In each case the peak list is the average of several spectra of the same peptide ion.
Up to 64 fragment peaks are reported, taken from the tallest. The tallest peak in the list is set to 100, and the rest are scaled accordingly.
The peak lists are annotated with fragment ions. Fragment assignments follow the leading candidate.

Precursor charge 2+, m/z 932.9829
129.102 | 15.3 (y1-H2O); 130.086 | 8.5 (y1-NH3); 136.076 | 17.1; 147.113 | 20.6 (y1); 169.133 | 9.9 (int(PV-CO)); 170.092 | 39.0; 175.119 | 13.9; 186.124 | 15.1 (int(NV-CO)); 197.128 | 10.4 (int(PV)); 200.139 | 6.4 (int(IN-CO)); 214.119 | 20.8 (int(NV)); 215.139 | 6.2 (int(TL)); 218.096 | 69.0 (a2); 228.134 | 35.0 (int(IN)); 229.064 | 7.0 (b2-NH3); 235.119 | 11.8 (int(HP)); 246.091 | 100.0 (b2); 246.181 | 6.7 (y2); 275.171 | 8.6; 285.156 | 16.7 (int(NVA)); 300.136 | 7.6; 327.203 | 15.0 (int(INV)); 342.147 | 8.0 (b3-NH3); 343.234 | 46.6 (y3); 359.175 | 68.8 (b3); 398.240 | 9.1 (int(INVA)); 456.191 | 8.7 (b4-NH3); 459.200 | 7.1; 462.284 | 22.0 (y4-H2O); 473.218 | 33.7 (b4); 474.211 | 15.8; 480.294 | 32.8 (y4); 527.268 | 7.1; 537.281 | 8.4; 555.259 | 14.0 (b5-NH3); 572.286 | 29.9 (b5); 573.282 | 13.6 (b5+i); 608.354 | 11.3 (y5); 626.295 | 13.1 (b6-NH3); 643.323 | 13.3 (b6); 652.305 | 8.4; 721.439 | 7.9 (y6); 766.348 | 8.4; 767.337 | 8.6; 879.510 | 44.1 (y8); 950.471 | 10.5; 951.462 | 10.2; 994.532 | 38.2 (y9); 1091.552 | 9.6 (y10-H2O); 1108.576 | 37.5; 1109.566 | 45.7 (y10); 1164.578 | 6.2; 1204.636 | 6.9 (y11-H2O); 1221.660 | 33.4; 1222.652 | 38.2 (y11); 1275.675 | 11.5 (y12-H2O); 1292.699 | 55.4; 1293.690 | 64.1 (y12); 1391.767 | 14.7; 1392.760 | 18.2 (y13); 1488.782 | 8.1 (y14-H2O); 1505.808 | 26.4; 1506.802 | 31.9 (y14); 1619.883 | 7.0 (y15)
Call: NMINVALN(deam)N(deam)GTLQHPVK
Probability: 0.98
Mods: deamidation on N8 and deamidation on N9; Calculated monoisotopic mass: 1863.9513 Da; Matched intensity: 75%; Cleavages seen: 14 of 16

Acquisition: Sample organism: Escherichia coli. Frag. method: HCD.